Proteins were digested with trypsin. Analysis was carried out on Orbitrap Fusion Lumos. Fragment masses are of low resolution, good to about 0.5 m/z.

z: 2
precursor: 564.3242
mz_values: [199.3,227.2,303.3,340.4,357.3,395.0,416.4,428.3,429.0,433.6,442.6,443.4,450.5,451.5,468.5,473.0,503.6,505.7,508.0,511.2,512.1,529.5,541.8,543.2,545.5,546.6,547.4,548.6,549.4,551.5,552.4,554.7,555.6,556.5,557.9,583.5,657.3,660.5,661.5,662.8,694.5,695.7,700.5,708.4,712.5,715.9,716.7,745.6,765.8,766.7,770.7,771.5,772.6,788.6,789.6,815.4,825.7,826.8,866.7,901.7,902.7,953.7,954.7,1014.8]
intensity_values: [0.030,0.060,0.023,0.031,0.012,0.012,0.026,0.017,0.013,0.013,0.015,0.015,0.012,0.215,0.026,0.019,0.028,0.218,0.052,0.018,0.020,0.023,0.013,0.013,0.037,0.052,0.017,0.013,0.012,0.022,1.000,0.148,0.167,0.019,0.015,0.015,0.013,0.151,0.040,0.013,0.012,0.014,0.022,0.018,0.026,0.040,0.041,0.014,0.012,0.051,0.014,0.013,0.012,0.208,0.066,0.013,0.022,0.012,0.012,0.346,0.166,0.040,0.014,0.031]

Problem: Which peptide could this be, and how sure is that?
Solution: ILLQDEIQR
Match probability: 0.99

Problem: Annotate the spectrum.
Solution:
| m/z | ion |
|---|---|
| 901.7 | y7 |
| 451.5 | b4-NH3 or y7++ |
| 788.6 | y6 |
| 555.6 | p-H2O++ |
| 902.7 | y7 isotope |
| 660.5 | y5 |
| 789.6 | y6 isotope |
| 227.2 | b2 |
| 508.0 | y8++ |
| 661.5 | y5 isotope |
| 953.7 | b8 |
| 545.5 | y4 |
| 340.4 | b3 |
| 1014.8 | y8 |
| 199.3 | a2 |
| 468.5 | b4 |
| 416.4 | y3 |
| 712.5 | b6 |
| 303.3 | y2 |
| 825.7 | b7 |
| 954.7 | b8 isotope |
| 826.8 | b7 isotope |

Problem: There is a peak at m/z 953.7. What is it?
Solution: m/z 953.7 is assigned as b8, that is, the first 8 residues (ILLQDEIQ), charge 1+.

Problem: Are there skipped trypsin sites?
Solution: No, none.

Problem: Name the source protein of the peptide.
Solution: Uncharacterized protein CYP90E3 (CYP90E3, D8SQ89), residues 173 to 181; it is shared, with other genes numbering 5.